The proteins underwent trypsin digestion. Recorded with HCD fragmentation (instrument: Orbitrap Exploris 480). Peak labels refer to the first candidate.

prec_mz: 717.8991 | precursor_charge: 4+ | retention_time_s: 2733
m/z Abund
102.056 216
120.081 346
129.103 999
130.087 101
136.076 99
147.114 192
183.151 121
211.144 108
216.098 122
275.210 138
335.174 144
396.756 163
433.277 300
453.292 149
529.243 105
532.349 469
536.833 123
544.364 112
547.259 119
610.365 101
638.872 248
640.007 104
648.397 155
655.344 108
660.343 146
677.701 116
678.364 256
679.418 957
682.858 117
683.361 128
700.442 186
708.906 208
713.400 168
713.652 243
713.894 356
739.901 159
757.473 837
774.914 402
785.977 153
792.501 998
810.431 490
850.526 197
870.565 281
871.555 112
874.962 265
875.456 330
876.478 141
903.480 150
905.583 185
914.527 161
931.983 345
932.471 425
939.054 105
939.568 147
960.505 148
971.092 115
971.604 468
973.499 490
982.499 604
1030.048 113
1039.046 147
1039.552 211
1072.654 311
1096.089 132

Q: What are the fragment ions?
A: 129.103 y1-H2O+, 792.501 y7+, 679.418 y6+, 982.499 b18++, 810.431 b14++, 973.499 b18-H2O++, 532.349 y5+, 774.914 b13++, 120.081 imm(F), 931.983 b17++, 875.456 b15++ isotope, 433.277 y4+, 874.962 b15++, 713.652 precursor-NH3++++, 102.056 imm(E), 1039.552 b19++ isotope, 147.114 y1+, 905.583 y8+, 713.400 precursor-H2O++++, 396.756 y7++, 903.480 b16++, 453.292 y8++, 1039.046 b19++, 876.478 y24+++, 275.210 y2+, 683.361 b11++ isotope, 216.098 int GGT, 682.858 b11++, 1030.048 b19-H2O++, 655.344 b18+++, 130.087 y1-NH3+, 136.076 imm(Y)

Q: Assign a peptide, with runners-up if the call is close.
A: KIEEAYNFVRNLAAEGGTILFVGTKK [0.99]

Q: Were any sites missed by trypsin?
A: 3: after K1, R10 and K25.